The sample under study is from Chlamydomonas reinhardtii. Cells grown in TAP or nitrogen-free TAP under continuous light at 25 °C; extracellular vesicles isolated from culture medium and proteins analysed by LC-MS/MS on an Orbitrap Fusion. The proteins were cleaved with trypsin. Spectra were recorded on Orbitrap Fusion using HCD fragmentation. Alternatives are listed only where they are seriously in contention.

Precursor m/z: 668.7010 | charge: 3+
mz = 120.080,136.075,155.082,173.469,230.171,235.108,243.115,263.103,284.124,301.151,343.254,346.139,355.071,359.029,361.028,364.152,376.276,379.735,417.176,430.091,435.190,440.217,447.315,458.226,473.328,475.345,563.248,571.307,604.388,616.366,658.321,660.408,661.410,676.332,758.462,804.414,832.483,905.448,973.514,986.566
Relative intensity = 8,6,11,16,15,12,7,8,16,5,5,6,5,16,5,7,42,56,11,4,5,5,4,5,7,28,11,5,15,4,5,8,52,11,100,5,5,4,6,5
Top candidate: DFTAQIQTLDIPGEVK(+229.16) [near certain]
PTMs: a TMT 6/10/11-plex tag on K16; Molecular formula: C87[13C]4H147N20[15N]O29; Mass error: +1.7 ppm; Cleavages seen: 11 of 15; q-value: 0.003
Fragment assignments: 758.462 -> y5; 379.735 -> y5^2; 661.410 -> y4; 376.276 -> y1; 475.345 -> y2; 284.124 -> int. PGE; 604.388 -> y3; 230.171 -> intact tag; 235.108 -> a2; 676.332 -> b6; 563.248 -> b5; 417.176 -> b4-H2O; 155.082 -> int. PG; 120.080 -> Imm-F; 263.103 -> b2; 364.152 -> b3; 346.139 -> b3-H2O; 435.190 -> b4; 986.566 -> y7; 301.151 -> int. TAQ; 458.226 -> int. QTLD; 658.321 -> b6-H2O